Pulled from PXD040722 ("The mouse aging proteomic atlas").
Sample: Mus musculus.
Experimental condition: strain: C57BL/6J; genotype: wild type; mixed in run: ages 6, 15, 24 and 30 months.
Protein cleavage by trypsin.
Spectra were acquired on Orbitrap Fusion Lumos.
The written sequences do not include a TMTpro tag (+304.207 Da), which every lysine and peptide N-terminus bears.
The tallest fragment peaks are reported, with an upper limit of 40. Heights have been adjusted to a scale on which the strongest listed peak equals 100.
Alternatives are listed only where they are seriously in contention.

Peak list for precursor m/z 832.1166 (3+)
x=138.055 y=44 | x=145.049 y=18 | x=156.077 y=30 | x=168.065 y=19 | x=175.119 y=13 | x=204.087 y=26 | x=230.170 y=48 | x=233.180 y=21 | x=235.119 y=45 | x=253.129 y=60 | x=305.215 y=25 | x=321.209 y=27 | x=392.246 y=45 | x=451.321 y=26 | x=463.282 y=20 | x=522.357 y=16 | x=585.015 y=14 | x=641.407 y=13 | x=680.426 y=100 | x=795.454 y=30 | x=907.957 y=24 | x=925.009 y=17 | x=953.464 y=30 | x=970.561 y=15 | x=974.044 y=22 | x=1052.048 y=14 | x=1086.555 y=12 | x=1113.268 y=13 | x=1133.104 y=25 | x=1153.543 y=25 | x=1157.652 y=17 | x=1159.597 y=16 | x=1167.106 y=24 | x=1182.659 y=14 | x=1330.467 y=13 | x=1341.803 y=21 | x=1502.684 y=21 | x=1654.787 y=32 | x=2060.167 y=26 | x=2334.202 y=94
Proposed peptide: SAGGW(kyn)GEAEGGKDGTAK (probable)
Modifications: oxidation to kynurenine on W5; Molecular formula: C88[13C]21H175N23[15N]6O36; Calculated mass: 2493.3281 Da; Matched intensity: 34%; Bond coverage: 8 of 16; Species: Mus musculus; Measured neutral mass: 2493.328 Da; Residues the ladder does not order: G3-E7, A8-E9, G10-K12, G14-T15
Ion assignments: y4 680.426, b1 392.246, y5 795.454, b7 953.464, y1 451.321, b9 1153.543, intact tag 305.215, b13(2+) 907.957, y8 1341.803, b2 463.282, y2 522.357, y16(2+) 1052.048